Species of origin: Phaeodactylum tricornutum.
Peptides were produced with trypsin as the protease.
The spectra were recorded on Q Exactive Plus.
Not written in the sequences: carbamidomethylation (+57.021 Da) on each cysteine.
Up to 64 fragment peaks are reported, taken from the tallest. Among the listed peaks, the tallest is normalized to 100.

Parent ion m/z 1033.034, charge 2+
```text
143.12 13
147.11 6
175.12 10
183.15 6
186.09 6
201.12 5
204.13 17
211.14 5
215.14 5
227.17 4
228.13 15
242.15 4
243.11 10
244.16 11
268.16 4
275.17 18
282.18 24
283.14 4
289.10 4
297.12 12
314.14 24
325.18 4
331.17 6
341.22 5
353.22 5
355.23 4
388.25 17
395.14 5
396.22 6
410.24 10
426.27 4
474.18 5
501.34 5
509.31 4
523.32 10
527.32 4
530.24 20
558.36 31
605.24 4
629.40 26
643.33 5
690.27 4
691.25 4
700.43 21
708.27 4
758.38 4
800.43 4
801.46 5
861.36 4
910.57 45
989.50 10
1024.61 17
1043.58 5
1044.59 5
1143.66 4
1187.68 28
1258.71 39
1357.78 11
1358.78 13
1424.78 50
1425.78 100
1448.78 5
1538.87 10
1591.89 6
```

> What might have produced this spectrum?
ANQCSFVAYNPLAAGLLAGK
Probability: 0.99

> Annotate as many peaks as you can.
y1+: 147.11
internal PL-CO: 183.15
b2+: 186.09
y2+: 204.13
internal PL: 211.14
internal LL: 227.17
internal AGL: 242.15
internal NQ: 243.11
y3+: 275.17
internal PLA: 282.18
internal QC: 289.10
b3-NH3+: 297.12
b3+: 314.14
internal NPL: 325.18
internal PLAA: 353.22
internal AGLL: 355.23
y4+: 388.25
internal CSF: 395.14
internal NPLA: 396.22
internal PLAAG: 410.24
b4+: 474.18
y5+: 501.34
internal PLAAGL: 523.32
y6+: 558.36
y7+: 629.40
b6-H2O+: 690.27
b6-NH3+: 691.25
y8+: 700.43
b6+: 708.27
b8-NH3+: 861.36
y10+: 910.57
y11+: 1024.61
y12+: 1187.68
y13+: 1258.71
y14+: 1357.78
y14+ M+1: 1358.78
y16+: 1591.89
Looks chimeric with: LSVVQIPANVLETNGLAVAR [z=2] - y1+ 175.12, b2+ 201.12, b5+ 527.32, y8+ 801.46, y10+ 1043.58, y14+ 1424.78